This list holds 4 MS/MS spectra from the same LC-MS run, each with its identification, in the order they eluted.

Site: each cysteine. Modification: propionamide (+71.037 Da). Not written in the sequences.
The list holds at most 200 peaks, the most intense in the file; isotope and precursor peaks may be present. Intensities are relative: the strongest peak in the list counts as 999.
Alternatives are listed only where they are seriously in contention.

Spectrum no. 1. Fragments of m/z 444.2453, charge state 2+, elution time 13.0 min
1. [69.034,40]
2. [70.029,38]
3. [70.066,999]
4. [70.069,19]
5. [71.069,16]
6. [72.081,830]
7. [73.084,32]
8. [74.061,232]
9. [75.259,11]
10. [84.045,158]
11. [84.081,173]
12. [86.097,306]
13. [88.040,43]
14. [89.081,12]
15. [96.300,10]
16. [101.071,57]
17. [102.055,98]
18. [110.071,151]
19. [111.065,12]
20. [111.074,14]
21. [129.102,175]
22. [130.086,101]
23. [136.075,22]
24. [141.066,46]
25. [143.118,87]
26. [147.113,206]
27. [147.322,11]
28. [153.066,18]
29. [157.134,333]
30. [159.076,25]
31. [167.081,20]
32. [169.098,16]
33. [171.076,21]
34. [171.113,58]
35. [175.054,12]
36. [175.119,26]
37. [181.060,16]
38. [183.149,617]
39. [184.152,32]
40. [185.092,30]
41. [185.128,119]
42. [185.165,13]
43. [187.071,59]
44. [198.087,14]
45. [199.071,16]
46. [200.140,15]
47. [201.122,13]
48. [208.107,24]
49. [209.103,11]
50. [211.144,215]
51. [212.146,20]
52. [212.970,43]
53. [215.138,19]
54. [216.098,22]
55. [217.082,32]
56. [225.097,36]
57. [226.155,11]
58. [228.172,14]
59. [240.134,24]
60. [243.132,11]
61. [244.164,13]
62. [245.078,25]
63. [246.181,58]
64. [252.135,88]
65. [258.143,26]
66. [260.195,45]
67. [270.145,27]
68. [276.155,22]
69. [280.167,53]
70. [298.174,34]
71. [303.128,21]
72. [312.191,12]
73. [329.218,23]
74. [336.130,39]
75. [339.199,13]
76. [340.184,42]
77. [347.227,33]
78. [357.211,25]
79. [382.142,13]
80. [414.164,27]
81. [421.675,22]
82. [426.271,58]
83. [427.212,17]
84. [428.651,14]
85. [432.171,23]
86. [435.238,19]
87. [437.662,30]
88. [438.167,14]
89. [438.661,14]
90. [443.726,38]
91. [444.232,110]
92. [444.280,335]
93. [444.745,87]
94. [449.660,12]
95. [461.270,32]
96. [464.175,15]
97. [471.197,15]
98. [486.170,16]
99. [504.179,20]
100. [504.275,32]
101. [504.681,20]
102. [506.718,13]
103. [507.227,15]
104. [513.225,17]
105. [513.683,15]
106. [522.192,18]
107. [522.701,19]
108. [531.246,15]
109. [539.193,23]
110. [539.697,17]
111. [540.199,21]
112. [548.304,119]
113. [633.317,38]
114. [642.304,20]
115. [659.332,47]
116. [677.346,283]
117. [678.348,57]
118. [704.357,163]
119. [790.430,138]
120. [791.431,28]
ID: PLESSQVK 85%
PTMs: none | Explained intensity: 60% | Cleavages seen: 6 of 7
Annotation:
70.066 imm(P)
71.069 imm(P) M+1
72.081 imm(V)
73.084 imm(V) M+1
84.045 imm(E-H2O)
84.081 imm(K-NH3)
86.097 imm(L/I)
101.071 imm(Q)
102.055 imm(E)
129.102 y1-H2O
130.086 y1-NH3
147.113 y1
183.149 a2
184.152 a2 M+1
198.087 internal-SQ-H2O
199.071 internal-ES-H2O
211.144 b2
212.146 b2 M+1
215.138 internal-LE-CO
216.098 internal-SQ
217.082 internal-ES
228.172 y2-H2O
243.132 internal-LE
246.181 y2
303.128 internal-SSQ
312.191 a3
340.184 b3
357.211 y3-NH3
432.171 internal-ESSQ
435.238 precursor-H2O++
461.270 y4
548.304 y5
642.304 b6
659.332 y6-H2O
677.346 y6
678.348 y6 M+1
790.430 y7
791.431 y7 M+1

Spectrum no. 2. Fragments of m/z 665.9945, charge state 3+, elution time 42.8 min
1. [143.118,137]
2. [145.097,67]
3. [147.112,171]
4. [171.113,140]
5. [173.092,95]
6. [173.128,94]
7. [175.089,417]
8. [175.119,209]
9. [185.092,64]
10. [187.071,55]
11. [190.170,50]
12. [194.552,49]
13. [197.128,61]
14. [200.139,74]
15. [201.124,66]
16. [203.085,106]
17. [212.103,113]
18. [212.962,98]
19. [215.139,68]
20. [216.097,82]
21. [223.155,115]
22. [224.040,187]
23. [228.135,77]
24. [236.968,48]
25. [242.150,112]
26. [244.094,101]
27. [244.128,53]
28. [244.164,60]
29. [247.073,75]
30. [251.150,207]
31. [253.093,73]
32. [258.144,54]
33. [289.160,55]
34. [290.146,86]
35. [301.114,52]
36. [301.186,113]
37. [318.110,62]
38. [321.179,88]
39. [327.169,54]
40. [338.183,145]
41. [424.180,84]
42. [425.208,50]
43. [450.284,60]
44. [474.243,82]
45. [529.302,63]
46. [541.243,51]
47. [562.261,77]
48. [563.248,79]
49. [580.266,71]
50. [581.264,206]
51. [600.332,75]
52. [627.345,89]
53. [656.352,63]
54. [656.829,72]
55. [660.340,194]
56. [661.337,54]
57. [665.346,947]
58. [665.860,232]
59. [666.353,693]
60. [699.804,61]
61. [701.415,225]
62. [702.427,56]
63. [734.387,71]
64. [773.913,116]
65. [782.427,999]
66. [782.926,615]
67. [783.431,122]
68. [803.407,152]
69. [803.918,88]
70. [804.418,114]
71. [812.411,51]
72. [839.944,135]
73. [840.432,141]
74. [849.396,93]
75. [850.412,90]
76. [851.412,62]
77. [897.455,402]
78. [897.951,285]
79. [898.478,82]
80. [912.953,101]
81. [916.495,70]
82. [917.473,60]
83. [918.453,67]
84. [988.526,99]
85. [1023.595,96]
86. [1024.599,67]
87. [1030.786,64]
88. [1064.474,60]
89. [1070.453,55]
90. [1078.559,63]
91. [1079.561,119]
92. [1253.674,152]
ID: AMDDPNVTEHEKVELLR 90%
PTMs: none | Explained intensity: 31% | Cleavages seen: 6 of 16 | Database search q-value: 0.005 | Organism: Bos taurus
Annotation:
175.089 a2
175.119 y1
203.085 b2
318.110 b3
627.345 y10++
773.913 y13-NH3++
782.427 y13++
782.926 y13++ M+1
783.431 y13++ M+2
839.944 y14++
897.455 y15++
897.951 y15++ M+1
1023.595 y8
1024.599 y8 M+1
1253.674 y10

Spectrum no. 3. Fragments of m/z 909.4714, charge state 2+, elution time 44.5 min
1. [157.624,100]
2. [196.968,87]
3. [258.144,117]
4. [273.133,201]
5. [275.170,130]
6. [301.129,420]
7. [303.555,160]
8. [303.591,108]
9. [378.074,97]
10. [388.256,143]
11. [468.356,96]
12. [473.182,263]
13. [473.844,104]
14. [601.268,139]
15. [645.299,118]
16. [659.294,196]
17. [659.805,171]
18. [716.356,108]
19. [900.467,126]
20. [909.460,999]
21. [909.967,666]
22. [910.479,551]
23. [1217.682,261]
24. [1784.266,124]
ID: HYGDKPVGMGGAFIIQK 90%
PTMs: none | Explained intensity: 36% | Cleavages seen: 6 of 16 | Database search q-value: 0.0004
Annotation:
258.144 y2-NH3
273.133 a2
275.170 y2
301.129 b2
388.256 y3
473.182 b4
601.268 b5
659.294 b13++
900.467 precursor-H2O++
1217.682 y12

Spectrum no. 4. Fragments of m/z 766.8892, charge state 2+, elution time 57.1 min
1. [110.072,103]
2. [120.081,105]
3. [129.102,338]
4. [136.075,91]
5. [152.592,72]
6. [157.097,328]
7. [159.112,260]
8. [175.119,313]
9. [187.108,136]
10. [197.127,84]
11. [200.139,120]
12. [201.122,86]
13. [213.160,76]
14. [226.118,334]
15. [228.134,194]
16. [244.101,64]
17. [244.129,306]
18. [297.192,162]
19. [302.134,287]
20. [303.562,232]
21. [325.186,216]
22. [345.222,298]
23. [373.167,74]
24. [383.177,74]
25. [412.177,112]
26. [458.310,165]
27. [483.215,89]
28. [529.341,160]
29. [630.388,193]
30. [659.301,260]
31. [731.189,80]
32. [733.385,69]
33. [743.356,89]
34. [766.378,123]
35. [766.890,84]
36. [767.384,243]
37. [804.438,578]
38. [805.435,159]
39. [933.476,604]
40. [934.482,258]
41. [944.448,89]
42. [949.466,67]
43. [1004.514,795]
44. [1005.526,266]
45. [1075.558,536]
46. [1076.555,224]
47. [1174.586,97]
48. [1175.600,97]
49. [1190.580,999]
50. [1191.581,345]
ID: GVSVDAAECTALGLR 99%
PTMs: only the fixed ones | Explained intensity: 73% | Cleavages seen: 12 of 14 | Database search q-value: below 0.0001 | Organism: Bos taurus
Annotation:
129.102 a2
157.097 b2
159.112 internal-VS-CO
175.119 y1
187.108 internal-VS
226.118 b3-H2O
244.129 b3
302.134 internal-SVD
325.186 b4-H2O
345.222 y3
458.310 y4
529.341 y5
630.388 y6
766.890 precursor++
804.438 y7
805.435 y7 M+1
933.476 y8
934.482 y8 M+1
1004.514 y9
1005.526 y9 M+1
1075.558 y10
1076.555 y10 M+1
1190.580 y11
1191.581 y11 M+1

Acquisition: Taxon: Bos taurus. The study asks why Holstein dairy cows with high milk urea concentrations have lower renal clearance of urea, uric acid and creatinine. It compares renal clearance and the kidney cortex and medulla proteome of 9 high-milk-urea cows with 9 low-milk-urea cows kept on the same diet. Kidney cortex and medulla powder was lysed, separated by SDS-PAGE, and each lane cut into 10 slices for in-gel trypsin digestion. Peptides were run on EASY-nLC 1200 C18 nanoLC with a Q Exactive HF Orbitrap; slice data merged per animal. The sample: strain: German Holstein; material: kidney cortex and medulla; medium: total mixed ration, 15% crude protein. The digesting enzyme was trypsin. MS instrument: Q Exactive HF.